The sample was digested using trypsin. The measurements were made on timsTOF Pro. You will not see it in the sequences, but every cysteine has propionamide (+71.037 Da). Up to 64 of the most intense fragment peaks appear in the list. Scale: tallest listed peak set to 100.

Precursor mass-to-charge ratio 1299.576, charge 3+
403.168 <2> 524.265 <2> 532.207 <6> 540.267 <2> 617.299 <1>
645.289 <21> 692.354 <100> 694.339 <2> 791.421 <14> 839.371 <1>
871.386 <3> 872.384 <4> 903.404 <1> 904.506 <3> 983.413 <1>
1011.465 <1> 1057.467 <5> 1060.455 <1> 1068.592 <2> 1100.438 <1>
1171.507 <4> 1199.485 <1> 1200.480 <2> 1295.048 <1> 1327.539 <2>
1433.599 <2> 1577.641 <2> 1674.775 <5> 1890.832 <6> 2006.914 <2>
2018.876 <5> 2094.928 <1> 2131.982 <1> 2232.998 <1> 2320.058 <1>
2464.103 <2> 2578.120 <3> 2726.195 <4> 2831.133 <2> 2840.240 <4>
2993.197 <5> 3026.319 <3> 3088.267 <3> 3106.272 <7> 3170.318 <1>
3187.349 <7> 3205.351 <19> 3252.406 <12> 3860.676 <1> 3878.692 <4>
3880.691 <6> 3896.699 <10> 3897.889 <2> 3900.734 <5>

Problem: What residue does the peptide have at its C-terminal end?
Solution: Arginine, written R.

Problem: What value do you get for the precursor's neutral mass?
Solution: The calculation (m/z − 1.00728) × 3 returns 3895.706 Da.

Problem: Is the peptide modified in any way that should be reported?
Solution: Yes, report oxidation on M25.

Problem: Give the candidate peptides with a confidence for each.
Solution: CVEELPEWNFDGSSTLQSEGSNSDM(ox)YLVPAAMFR
Confidence in the match: 99%

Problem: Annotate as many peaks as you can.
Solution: 692.354 = y6, 645.289 = b5, 3205.351 = b28, 791.421 = y7, 3252.406 = y29, 3896.699 = prec, 3187.349 = b28-H2O, 3106.272 = b27, 1890.832 = y17, 532.207 = b4, 2993.197 = b26, 1057.467 = b8, 1674.775 = y15, 2018.876 = y18, 2726.195 = y25, 2840.240 = y26, 1171.507 = b9, 3088.267 = b27-H2O, 871.386 = b7, 3026.319 = y27, 904.506 = y8, 1433.599 = b11, 2464.103 = y23, 524.265 = y4, 403.168 = b3, 1577.641 = b13, 617.299 = a5, 2232.998 = y20, 2320.058 = y21, 2131.982 = y19

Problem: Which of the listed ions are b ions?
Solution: b3, b4, b5, b7, b8, b9, b11, b13, b26, b27 and b28.